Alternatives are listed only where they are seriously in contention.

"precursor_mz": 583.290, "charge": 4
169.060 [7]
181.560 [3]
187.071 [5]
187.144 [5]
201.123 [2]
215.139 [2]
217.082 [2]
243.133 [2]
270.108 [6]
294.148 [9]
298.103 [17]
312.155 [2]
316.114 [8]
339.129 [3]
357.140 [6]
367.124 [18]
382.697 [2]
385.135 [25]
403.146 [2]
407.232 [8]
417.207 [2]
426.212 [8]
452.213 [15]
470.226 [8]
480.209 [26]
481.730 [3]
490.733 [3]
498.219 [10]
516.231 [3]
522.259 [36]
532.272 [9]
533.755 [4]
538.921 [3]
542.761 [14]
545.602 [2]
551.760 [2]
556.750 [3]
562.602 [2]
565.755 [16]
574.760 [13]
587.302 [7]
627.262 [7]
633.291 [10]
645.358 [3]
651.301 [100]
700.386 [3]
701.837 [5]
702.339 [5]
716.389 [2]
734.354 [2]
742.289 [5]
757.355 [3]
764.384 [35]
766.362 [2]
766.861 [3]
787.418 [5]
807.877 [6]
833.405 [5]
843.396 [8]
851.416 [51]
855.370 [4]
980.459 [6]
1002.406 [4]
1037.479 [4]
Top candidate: IVDRPGDHDHETLEAIAENAK
Est. probability: 60%
Observed mass: 2329.131 Da
Annotation: 532.272 is y5 | 645.358 is y6 | 716.389 is y7 | 807.877 is b14^2+ | 538.921 is b14^3+ | 843.396 is b15^2+ | 562.602 is b15^3+ | 201.123 is y2-17 | 734.354 is b13-18^2+
Probably co-isolated: EGESLEDLM[Oxidation]K (2+), giving 187.071 is b2 | 294.148 is y2 | 316.114 is b3 | 403.146 is b4 | 407.232 is y3 | 516.231 is b5 | 522.259 is y4 | 651.301 is y5 | 764.384 is y6 | 851.416 is y7 | 980.459 is y8 | 1037.479 is y9

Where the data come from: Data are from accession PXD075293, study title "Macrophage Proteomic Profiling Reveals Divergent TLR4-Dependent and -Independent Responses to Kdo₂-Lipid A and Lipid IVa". The material is from Mus musculus. Immortalized mouse bone-marrow-derived macrophages were stimulated with hexa-acylated Kdo2-lipid A or tetra-acylated lipid IVa extracellularly, by transfection, or by Pam3CSK4 priming followed by transfection (non-canonical inflammasome stimulation), and profiled by label-free proteomics. These runs are a pilot comparing acyloxyacyl hydrolase (AOAH) knockout and wild-type macrophages under double stimulation with Kdo2-lipid A. Urea lysis, TCEP reduction, iodoacetamide alkylation, overnight trypsin digestion, C18 ZipTip desalting; nano-LC C18 50 cm column, 190 min gradient, Orbitrap Fusion Eclipse, positive mode, data-dependent HCD, label-free. Experimental condition: strain: immortalized bone-marrow-derived macrophages (iBMDM); material: cells; genotype: wild type; treatment: Pam3CSK4 priming then transfected Kdo2-lipid A (double stimulation); time: 6 h priming then 24 h transfection. Protease: trypsin. The spectra were recorded with HCD fragmentation.